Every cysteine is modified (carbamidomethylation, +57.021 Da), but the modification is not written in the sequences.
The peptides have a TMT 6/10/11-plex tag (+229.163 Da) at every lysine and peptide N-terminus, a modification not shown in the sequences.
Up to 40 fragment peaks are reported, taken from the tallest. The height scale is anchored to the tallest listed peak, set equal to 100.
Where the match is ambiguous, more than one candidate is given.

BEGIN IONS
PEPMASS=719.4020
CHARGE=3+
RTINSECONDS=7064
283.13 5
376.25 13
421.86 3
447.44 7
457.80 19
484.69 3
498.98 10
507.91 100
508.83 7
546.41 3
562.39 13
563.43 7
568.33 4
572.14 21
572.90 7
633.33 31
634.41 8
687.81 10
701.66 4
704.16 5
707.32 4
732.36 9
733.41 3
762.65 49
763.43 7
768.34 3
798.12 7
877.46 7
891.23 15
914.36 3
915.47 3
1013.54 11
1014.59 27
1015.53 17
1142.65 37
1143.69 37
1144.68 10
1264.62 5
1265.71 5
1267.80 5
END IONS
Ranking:
1. TLSPTNAVEPGQVADAK	99%
Mods: only the fixed ones | Molecular formula: C88[13C]8H160N22[15N]2O31 | Calculated mass: 2155.1890 Da | Error: -2.3 ppm | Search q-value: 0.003 | Protein: EMILIN-2 (Emilin2, Q8K482) | Protein positions: 160-176 | Taxon: Mus musculus | Residues the ladder does not order: T1-A7, P10-Q12
Assigned peaks:
m/z 376.25: y1
m/z 447.44: y2
m/z 457.80: b7²⁺
m/z 498.98: y8-H2O²⁺ or b8-NH3²⁺
m/z 507.91: y8²⁺
m/z 562.39: y3
m/z 572.14: b9²⁺ or y9²⁺
m/z 633.33: y4
m/z 634.41: y4+i
m/z 732.36: y5
m/z 733.41: y5+i
m/z 762.65: b13²⁺
m/z 798.12: b14²⁺
m/z 891.23: b16²⁺
m/z 1013.54: b8
m/z 1014.59: y8
m/z 1015.53: y8+i
m/z 1142.65: b9
m/z 1143.69: y9
m/z 1144.68: y9+i

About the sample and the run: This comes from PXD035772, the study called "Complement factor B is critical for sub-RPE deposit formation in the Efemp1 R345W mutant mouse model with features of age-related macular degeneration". The sample under study is from Mus musculus. The study tests whether alternative complement pathway factor B (Cfb) is needed for sub-RPE deposit formation in Efemp1 R345W knock-in mice, a model with features of age-related macular degeneration. Eye proteomes from aged mice of different genotypes were compared by TMT11 multiplexed quantitative proteomics. All runs are fractions of one pooled labelled sample. The protease used was trypsin. Instrument: Orbitrap Fusion Lumos, CID. Fragment masses are of low resolution, good to about 0.5 m/z.